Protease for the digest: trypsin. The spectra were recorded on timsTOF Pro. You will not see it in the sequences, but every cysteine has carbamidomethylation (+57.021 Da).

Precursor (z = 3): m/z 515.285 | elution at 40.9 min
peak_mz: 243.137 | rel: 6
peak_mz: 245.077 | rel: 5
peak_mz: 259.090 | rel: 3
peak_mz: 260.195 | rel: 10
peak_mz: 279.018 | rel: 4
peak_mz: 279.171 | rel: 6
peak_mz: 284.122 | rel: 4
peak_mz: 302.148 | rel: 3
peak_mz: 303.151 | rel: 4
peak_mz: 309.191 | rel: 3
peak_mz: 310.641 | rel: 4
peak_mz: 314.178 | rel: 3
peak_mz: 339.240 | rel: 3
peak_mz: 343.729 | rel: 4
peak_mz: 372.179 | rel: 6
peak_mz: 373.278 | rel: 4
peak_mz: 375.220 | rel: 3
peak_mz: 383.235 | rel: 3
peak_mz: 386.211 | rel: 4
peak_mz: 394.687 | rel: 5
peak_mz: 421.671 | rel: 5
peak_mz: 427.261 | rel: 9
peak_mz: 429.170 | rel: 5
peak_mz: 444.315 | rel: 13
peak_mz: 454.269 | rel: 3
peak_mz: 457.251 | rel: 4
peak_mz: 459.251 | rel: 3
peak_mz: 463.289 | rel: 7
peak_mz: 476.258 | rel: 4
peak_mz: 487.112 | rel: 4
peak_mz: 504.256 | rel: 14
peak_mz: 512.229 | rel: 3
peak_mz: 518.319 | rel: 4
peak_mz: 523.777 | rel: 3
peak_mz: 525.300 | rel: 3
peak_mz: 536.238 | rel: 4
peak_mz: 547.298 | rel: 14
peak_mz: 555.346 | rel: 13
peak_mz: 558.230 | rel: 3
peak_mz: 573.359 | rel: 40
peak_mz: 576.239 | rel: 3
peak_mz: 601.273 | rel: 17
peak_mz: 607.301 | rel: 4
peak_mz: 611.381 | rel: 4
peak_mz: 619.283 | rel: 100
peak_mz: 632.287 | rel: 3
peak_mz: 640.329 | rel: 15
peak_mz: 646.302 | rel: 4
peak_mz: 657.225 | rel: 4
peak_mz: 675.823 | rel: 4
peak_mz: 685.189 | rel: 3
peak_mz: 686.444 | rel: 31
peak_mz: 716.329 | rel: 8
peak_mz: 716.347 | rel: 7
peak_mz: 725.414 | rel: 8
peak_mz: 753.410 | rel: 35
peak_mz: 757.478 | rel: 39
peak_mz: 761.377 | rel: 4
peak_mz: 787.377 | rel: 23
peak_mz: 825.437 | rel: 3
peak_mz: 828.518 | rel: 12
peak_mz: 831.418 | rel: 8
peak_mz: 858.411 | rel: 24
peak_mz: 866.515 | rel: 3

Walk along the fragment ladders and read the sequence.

Neutral mass 1542.833 Da (precursor m/z 515.285, 3+).

Stepping through the y ions from the C-terminus, beginning from water plus a proton (19.018):
y2 260.195: +241.177 = a gap that may be K + L/I (this step gives no order)
y3 373.278: +113.083 = L/I
y4 444.315: +71.037 = A
y5 573.359: +129.044 = E
y6 686.444: +113.085 = L/I
y7 757.478: +71.034 = A
y8 828.518: +71.040 = A
Whole peptide (MH+) minus the last y ion: 715.32 = a gap of unknown composition

b series | from N-terminus | start H+ (1.007):
b? 375.220: +374.213 = a gap of unknown composition
b? 504.256: +129.036 = E
b? 619.283: +115.027 = D
b? 716.329: +97.046 = P
b? 787.377: +71.048 = A
b? 858.411: +71.034 = A

From these steps alone: [374.213]EDPAALEAL[241.177]. Read L as L or I.

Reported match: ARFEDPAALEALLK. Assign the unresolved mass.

- ARF: calculated 374.207, observed 374.213
- LK: calculated 241.179, observed 241.177
Its calculated mass is 1542.841 Da, and the precursor gives 1542.833.

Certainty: confident, 99%
Peak annotations: 245.077 [internal-ED], 260.195 [y2], 284.122 [internal-DPA], 343.729 [y6++], 373.278 [y3], 375.220 [b3], 444.315 [y4], 463.289 [y9++], 476.258 [a4], 504.256 [b4], 555.346 [y5-H2O], 573.359 [y5], 601.273 [b5-H2O], 619.283 [b5], 686.444 [y6], 716.329 [b6], 757.478 [y7], 787.377 [b7], 828.518 [y8], 858.411 [b8]